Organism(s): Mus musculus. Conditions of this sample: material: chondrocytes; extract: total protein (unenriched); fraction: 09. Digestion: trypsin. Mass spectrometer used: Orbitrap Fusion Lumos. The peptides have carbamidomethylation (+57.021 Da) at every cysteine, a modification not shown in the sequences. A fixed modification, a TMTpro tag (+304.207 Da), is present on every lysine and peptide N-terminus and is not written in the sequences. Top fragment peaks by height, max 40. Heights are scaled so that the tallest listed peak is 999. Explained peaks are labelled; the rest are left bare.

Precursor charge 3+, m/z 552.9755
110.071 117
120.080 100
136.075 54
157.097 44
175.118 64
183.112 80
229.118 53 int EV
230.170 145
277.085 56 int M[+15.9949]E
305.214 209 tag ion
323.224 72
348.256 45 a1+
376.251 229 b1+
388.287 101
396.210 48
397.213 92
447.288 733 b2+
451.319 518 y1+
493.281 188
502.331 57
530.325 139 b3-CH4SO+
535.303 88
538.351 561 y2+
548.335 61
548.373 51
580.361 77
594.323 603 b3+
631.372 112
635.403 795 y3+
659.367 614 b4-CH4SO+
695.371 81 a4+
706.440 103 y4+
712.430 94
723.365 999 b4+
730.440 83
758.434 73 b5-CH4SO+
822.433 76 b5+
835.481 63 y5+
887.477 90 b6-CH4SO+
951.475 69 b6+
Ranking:
* AAM[+15.9949]EVEAPSK, probability 99%
PTMs: oxidation on M3 | Formula: C59[13C]14H123N13[15N]4O23S | Calculated mass: 1655.9050 Da | Mass error: -0.2 ppm | Explained intensity: 78% | Residues whose order the peaks leave open: none